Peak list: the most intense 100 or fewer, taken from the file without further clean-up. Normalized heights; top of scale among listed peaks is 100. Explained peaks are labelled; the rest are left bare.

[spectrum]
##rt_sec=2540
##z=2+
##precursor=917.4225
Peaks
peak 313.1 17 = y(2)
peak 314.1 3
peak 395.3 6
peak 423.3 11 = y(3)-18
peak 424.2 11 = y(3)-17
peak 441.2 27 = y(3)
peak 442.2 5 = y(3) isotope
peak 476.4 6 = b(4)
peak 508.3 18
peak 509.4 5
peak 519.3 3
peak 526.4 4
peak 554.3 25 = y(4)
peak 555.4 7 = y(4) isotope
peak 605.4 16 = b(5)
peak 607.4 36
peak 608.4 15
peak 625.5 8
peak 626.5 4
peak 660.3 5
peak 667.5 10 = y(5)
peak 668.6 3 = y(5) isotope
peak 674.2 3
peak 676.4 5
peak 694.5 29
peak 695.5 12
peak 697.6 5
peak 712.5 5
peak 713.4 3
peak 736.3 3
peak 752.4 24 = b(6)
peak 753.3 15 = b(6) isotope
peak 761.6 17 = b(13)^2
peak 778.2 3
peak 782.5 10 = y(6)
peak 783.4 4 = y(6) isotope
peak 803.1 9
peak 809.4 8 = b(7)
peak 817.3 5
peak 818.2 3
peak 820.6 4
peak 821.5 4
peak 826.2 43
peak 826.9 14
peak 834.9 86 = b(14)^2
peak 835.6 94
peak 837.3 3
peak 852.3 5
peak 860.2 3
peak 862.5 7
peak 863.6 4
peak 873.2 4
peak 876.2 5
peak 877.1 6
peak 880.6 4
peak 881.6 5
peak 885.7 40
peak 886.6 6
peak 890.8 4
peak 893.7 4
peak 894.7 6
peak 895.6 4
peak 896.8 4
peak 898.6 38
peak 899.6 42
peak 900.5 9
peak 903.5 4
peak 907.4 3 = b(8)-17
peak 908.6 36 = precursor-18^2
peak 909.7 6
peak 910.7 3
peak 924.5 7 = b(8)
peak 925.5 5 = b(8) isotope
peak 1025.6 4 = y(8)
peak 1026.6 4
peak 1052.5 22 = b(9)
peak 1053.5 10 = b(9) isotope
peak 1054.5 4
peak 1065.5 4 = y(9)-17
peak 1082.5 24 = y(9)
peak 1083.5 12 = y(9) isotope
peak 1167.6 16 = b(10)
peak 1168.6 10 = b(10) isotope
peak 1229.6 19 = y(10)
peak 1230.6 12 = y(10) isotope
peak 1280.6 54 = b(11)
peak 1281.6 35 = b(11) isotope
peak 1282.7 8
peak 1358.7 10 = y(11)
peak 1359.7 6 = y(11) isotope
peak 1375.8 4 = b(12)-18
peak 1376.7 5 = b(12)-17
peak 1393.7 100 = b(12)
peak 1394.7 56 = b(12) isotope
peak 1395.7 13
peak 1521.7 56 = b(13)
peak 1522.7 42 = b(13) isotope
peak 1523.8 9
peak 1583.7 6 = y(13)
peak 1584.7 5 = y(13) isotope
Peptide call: HLPQEFGDQDLLQM(+15.99)F (0.50); alternatively HLPQEFGDQDILQM(+15.99)F (0.50)
Mass alone cannot separate the I and L versions.

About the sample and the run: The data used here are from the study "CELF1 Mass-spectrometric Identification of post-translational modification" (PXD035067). Taxonomy: Homo sapiens. Conditions of this sample: strain: MCF-10A; material: cells, GFP-CELF1 immunoprecipitate gel band; genotype: overexpression of GFP-tagged wild-type CELF1; extract: chymotrypsin digest. Digestion protease: chymotrypsin. The instrument was Orbitrap Fusion Lumos, and the fragmentation method was CID. The fragment scans are low resolution (about ±0.5 m/z).